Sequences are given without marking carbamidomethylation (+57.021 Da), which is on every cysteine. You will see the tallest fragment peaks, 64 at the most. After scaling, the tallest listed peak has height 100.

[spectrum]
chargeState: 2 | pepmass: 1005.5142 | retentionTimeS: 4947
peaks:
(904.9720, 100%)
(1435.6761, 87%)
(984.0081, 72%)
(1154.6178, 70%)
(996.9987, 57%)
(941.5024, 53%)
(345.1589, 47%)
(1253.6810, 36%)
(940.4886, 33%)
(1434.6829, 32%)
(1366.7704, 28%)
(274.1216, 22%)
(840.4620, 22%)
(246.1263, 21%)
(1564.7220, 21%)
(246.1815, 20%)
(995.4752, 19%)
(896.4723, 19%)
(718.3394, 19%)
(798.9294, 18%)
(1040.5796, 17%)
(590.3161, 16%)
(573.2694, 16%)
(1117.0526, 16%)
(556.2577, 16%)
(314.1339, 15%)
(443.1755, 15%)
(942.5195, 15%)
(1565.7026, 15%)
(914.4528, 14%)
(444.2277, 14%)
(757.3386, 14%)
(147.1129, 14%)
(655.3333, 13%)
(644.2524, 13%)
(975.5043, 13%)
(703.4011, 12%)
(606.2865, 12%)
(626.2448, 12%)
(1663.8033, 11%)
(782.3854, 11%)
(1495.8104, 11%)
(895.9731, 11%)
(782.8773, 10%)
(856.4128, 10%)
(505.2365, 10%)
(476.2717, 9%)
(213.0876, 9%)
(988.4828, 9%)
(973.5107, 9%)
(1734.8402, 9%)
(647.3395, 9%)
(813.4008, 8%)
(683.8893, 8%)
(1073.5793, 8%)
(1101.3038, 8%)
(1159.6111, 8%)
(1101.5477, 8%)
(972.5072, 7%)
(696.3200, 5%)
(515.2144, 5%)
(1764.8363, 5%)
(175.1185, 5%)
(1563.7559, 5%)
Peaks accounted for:
147.1129 y1
246.1815 y2
476.2717 y4
590.3161 y5
703.4011 y6
840.4620 y7
941.5024 y8
1040.5796 y9
1154.6178 y10
1253.6810 y11
1366.7704 y12
683.8893 y12^2
1495.8104 y13
798.9294 y14^2
904.9720 y16^2
940.4886 y17^2
515.2144 b5
644.2524 b6
757.3386 b7
856.4128 b8
1764.8363 b16
895.9731 y16-H2O^2
896.4723 y16-NH3^2
626.2448 b6-H2O
996.9987 prec-NH3^2
213.0876 int(PD)
314.1339 int(PDT)
443.1755 int(PDTE)
556.2577 int(PDTEL)
655.3333 int(PDTELV)
Interpretation: (+43.01)-SAPDTELVNVTHLNTEVK
P(correct): 0.99
Monoisotopic mass: 2009.0065 Da
Precursor error: +3.6 ppm
Share of listed intensity explained: 53%
Cleavages seen: 15 of 17
Source protein: Cyclin-dependent kinase 12 (CDK12, Q9NYV4)
Location: 456-473

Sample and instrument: In terms of species, the sample is from Homo sapiens. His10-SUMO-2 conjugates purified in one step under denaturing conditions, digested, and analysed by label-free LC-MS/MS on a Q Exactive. Conditions of this sample: strain: U2OS; treatment: untreated; time: 0 h; extract: His10-SUMO-2 conjugate purification (denaturing). Proteins were digested with trypsin. Precursor fragmentation: HCD.